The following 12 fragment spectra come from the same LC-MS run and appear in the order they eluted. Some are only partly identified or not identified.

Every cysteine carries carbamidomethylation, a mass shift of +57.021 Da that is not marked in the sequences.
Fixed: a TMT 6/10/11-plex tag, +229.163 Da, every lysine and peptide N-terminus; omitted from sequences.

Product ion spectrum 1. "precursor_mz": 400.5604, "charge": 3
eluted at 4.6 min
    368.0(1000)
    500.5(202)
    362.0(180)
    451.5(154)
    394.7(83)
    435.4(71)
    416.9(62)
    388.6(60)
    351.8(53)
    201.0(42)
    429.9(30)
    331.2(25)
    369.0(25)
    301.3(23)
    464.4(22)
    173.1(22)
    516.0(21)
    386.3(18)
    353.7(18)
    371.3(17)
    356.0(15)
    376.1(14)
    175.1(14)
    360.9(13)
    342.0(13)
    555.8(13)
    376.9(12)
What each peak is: no ion series assigned
Possible identities: unidentified

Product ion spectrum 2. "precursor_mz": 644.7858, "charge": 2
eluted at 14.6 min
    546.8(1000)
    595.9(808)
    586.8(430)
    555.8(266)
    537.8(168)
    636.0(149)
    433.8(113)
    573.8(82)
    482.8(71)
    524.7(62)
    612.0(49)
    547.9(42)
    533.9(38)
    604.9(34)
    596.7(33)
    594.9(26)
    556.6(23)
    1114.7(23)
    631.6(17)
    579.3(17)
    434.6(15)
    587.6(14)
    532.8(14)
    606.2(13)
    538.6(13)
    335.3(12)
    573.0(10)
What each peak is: no ion series assigned
Possible identities: no confident match

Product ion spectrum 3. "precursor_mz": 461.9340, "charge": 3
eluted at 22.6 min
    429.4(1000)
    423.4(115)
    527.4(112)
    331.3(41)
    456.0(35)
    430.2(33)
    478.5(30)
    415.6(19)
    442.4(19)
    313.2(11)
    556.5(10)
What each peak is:
* 331.3 = y2 +RR
* 527.4 = b5(2+)
* 478.5 = b5-98(2+)
* 429.4 = parent-98(3+)
* 456.0 = parent-18(3+)
Possible identities:
- KS[+79.9663]EAVRR - 0.70

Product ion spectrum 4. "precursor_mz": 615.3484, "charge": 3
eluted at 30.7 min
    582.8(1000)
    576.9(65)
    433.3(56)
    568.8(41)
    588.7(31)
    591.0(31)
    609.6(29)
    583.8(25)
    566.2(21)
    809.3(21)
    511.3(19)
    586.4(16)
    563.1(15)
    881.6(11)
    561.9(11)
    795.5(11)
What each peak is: no ion series assigned
Possible identities: no peptide assigned

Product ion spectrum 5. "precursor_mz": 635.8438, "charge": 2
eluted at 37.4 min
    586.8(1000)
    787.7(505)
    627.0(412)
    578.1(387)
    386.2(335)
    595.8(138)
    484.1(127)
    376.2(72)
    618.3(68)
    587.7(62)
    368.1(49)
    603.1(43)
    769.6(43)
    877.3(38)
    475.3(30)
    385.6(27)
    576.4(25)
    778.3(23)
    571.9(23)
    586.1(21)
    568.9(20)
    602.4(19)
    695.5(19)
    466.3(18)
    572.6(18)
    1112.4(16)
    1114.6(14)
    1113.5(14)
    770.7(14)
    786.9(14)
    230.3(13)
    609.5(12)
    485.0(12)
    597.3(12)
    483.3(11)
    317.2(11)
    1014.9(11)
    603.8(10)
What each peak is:
* 376.2 = y1 +K
* 475.3 = y2 +V
* 576.4 = y3 +T
* 787.7 = y5 +PN
* 484.1 = b2 +SS[+79.9663]
* 769.6 = y5-18
* 386.2 = b2-98
* 483.3 = b3-98
* 597.3 = b4-98
* 778.3 = b5-18
* 877.3 = b6-18
* 586.8 = parent-98(2+)
* 627.0 = parent-18(2+)
* 485.0 = b2 isotope
* 770.7 = y5-18 isotope
Possible identities:
- SS[+79.9663]PNTVK - 0.95

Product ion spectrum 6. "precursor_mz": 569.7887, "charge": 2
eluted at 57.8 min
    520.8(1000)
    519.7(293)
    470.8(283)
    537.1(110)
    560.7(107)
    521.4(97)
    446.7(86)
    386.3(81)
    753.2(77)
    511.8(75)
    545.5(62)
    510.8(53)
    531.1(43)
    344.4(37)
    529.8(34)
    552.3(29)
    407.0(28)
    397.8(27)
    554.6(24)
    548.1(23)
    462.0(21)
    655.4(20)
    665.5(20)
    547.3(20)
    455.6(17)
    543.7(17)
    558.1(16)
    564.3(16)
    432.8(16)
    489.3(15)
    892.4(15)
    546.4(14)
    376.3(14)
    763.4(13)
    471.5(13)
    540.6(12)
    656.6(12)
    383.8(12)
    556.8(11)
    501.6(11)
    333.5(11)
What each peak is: no ion series assigned
Possible identities: unassigned

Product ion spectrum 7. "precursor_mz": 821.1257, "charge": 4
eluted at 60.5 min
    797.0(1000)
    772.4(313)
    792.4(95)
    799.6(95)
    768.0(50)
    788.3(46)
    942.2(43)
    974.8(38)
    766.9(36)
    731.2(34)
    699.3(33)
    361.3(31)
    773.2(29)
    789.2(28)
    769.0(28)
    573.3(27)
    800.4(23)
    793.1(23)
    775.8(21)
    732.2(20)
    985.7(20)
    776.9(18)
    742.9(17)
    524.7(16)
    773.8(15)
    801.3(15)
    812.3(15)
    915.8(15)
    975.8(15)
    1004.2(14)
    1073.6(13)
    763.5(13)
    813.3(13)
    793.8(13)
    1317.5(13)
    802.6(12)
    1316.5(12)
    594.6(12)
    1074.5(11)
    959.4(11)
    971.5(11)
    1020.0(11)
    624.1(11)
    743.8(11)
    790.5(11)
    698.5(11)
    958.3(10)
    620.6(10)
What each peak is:
* 361.3 = y3 +GER
* 788.3 = y8
* 573.3 = y9(2+) +K
* 799.6 = b15-98(3+)
* 797.0 = parent-98(4+)
* 789.2 = y8 isotope
Possible identities:
- AVEEQGDDQDS[+79.9663]EKS[+79.9663]KPAGSDGER - 0.75

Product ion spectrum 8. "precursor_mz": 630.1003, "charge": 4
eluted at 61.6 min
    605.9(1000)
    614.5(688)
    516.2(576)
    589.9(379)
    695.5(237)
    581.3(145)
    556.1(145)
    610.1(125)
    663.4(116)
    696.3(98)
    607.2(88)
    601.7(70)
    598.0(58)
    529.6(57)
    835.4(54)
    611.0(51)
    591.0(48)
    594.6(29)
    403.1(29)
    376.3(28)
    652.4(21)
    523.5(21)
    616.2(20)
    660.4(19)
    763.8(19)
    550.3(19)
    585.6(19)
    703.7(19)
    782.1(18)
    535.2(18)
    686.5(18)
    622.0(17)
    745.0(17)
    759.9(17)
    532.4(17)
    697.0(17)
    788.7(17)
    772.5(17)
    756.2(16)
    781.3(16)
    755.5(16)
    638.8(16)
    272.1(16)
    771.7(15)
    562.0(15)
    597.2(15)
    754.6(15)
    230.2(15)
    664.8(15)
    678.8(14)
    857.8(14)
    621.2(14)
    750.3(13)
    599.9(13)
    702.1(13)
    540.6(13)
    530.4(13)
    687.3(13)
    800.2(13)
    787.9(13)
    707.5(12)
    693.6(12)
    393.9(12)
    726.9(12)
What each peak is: no ion series assigned
Possible identities: unassigned

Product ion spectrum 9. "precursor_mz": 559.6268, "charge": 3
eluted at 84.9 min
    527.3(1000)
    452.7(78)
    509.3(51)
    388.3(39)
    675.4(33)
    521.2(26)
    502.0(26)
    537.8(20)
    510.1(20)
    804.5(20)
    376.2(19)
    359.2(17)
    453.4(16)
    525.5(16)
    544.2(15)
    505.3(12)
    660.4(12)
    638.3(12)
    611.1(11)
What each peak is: no ion series assigned
Possible identities: unassigned

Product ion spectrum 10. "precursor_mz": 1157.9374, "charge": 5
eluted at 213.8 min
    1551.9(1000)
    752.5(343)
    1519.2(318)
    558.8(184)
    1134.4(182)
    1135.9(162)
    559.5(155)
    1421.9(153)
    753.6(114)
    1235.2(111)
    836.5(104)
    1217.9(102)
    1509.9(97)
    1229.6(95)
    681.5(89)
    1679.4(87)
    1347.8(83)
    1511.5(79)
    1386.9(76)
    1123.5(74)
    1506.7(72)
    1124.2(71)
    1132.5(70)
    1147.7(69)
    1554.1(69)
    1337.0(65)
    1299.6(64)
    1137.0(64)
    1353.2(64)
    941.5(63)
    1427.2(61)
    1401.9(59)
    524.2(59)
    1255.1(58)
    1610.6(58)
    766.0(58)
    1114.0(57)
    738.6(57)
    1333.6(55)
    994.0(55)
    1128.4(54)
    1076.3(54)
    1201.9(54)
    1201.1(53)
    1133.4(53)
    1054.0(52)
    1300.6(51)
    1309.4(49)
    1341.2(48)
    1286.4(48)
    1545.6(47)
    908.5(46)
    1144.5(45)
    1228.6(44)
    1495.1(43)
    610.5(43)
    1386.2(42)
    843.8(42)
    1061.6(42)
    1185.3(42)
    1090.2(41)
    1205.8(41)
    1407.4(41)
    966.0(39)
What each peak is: no ion series assigned
Possible identities: no confident match

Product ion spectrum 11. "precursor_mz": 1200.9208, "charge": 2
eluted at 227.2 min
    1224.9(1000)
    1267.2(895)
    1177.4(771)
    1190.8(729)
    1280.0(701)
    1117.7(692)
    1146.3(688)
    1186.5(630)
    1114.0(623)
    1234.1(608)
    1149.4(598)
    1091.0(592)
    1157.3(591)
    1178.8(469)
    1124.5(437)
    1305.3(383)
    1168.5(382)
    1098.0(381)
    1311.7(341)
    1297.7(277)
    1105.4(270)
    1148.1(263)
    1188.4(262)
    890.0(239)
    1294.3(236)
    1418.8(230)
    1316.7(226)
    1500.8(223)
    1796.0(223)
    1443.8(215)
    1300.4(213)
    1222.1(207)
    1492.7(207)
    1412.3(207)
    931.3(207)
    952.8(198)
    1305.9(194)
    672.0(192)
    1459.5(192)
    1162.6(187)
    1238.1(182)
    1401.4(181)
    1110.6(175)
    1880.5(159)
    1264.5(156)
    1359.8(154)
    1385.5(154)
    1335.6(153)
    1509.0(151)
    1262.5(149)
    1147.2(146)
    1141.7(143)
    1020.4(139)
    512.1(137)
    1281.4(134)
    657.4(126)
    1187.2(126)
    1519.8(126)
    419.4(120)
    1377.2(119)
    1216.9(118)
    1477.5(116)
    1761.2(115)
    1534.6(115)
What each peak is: no ion series assigned
Possible identities: no reliable match

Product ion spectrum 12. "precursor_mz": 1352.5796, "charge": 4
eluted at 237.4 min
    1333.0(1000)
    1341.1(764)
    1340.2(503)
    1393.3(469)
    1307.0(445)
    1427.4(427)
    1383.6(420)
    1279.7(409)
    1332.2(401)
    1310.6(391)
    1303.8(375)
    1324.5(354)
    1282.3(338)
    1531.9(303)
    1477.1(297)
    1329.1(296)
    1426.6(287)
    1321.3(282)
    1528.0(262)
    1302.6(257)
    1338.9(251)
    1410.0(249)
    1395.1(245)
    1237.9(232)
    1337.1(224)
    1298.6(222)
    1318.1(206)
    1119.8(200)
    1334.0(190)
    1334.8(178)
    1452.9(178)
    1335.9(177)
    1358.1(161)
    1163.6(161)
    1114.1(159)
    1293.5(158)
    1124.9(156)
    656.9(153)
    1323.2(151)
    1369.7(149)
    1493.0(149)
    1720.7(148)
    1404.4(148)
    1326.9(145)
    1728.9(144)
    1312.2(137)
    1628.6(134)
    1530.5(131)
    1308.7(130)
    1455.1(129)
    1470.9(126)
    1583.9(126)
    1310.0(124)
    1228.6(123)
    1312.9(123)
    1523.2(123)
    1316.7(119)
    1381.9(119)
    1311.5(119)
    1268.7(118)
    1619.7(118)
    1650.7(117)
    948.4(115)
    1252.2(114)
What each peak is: no ion series assigned
Possible identities: no reliable match

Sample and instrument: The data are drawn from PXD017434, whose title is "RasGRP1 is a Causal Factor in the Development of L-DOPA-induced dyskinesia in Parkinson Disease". This sample is of Mus musculus origin. The study asks how striatal RasGRP1 contributes to L-DOPA-induced dyskinesia in a 6-hydroxydopamine lesioned mouse model of Parkinson disease. Striatum from wild type and RasGRP1 knockout mice treated with L-DOPA was analysed by TMT-labelled phosphoproteomics, with both genotypes multiplexed in each plex. Enzyme used for proteolysis: trypsin. MS/MS on Orbitrap Fusion, fragmentation by CID. Fragment m/z values are accurate only to about 0.5.